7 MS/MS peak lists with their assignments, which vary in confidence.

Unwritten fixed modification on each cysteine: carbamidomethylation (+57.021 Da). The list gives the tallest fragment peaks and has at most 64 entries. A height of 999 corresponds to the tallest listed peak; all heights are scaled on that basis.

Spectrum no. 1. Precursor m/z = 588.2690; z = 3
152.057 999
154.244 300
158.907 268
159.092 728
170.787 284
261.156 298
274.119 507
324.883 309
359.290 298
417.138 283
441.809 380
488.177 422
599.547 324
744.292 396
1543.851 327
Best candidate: DWDAIWETLNEENK - weak, 60%; alternatively none of these - weak, 40%
Assigned peaks: {"159.092": "Imm-W", "261.156": "y2", "274.119": "a2", "417.138": "b3", "488.177": "b4"}

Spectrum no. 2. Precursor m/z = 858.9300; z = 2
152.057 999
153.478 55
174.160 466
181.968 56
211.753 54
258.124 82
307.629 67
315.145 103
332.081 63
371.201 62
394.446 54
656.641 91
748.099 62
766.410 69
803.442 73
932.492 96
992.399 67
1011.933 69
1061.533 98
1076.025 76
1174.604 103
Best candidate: WAGLDLEEGTIRDNK - strong, 90%
Chemical formula: C74H117N21O26; Matched intensity: 19%; Species: Caenorhabditis elegans
Assigned peaks: {"258.124": "b2", "315.145": "b3", "803.442": "y7", "932.492": "y8", "1061.533": "y9", "1174.604": "y10"}

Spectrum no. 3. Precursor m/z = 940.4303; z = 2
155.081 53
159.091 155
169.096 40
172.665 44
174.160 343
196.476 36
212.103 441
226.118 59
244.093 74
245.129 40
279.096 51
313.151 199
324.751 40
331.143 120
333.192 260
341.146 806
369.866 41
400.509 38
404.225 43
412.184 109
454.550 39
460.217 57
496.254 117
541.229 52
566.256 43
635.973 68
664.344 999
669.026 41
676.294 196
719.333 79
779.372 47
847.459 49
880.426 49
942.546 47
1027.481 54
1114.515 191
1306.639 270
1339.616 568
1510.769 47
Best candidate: [+42.0106]-SAPNEPQSFTDPAYWK - very strong, 99%
Chemical formula: C86H118N20O28; Matched intensity: 75%; Species: Caenorhabditis elegans
Assigned peaks: {"159.091": "Imm-W", "169.096": "int(AP)", "212.103": "int(PN)", "226.118": "int(PQ)", "244.093": "int(NE)", "313.151": "int(PQS)", "333.192": "y2", "341.146": "int(PNE)", "412.184": "b4", "460.217": "int(PQSF)", "496.254": "y3", "541.229": "b5", "566.256": "int(PNEPQ)", "664.344": "y5", "676.294": "int(PQSFTD)", "779.372": "y6", "880.426": "y7", "1027.481": "y8", "1114.515": "y9", "1339.616": "y11"}

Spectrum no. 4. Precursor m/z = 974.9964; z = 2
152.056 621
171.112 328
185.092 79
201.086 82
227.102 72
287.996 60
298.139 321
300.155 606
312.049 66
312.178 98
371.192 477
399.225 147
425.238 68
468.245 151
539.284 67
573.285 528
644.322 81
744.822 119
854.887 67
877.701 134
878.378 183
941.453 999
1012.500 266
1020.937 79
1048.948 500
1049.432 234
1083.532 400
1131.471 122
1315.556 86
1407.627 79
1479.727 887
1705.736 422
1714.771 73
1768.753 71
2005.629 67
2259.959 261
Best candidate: VAEVAPEAVAAPEAAPVDDK - strong, 90%
Chemical formula: C85H137N21O31; Matched intensity: 61%; Species: Caenorhabditis elegans
Assigned peaks: {"171.112": "b2", "201.086": "int(AE)", "227.102": "int(PE)", "298.139": "int(APE)", "300.155": "b3", "371.192": "int(AEVA)", "399.225": "b4", "468.245": "int(PEAVA)", "539.284": "int(PEAVAA)", "573.285": "y5", "644.322": "y6", "941.453": "y9", "1012.500": "y10", "1083.532": "y11", "1479.727": "y15"}

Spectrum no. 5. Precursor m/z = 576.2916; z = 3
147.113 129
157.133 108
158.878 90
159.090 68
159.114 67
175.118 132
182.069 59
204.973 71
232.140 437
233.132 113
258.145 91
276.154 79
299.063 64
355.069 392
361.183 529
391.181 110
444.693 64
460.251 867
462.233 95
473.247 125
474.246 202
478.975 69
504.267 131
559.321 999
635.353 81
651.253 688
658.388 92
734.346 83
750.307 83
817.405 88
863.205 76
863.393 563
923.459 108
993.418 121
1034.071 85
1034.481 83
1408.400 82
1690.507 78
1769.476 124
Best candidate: ETEDGHVITSVVVEGR - strong, 90%
Chemical formula: C72H119N21O28; Matched intensity: 49%; Species: Caenorhabditis elegans
Assigned peaks: {"175.118": "y1", "232.140": "y2", "361.183": "y3", "460.251": "y4", "559.321": "y5", "658.388": "y6", "750.307": "b7-H2O", "863.393": "b8-H2O"}

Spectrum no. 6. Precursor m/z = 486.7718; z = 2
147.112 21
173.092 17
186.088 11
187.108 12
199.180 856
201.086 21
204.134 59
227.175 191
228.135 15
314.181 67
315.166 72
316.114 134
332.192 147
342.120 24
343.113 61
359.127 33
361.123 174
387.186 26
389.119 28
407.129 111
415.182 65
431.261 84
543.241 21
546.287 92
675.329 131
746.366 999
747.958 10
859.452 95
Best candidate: LIAEDVQGK - very strong, 99%
Chemical formula: C42H73N11O15; Matched intensity: 86%; Species: Caenorhabditis elegans
Assigned peaks: {"147.112": "y1", "173.092": "int(AE-CO)", "186.088": "int(QG)", "187.108": "y2-NH3", "199.180": "a2", "201.086": "int(AE)", "204.134": "y2", "227.175": "b2", "228.135": "int(VQ)", "314.181": "y3-H2O", "315.166": "y3-NH3", "316.114": "int(AED)", "332.192": "y3", "415.182": "int(AEDV)", "431.261": "y4", "546.287": "y5", "675.329": "y6", "746.366": "y7", "859.452": "y8"}

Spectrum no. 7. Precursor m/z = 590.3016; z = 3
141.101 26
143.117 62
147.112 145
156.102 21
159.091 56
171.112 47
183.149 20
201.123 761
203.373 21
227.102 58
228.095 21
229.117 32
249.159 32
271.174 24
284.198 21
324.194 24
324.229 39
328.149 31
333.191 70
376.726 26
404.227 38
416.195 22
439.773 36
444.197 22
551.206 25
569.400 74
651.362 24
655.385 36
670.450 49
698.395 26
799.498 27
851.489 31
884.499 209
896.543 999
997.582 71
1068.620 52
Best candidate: DIDGNDAALSVMHLGIK - strong, 90%
Chemical formula: C75H125N21O26S; Matched intensity: 40%; Species: Caenorhabditis elegans
Assigned peaks: {"147.112": "y1", "201.123": "a2", "229.117": "b2", "284.198": "int(LGI)", "698.395": "y6", "884.499": "y8", "997.582": "y9", "1068.620": "y10"}

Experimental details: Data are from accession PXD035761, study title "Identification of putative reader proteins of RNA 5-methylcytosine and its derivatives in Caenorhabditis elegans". Taxon: Caenorhabditis elegans. For digestion, trypsin was used. Which instrument? Q Exactive. Fragments with a clear isotope pattern were recalculated as singly charged ions.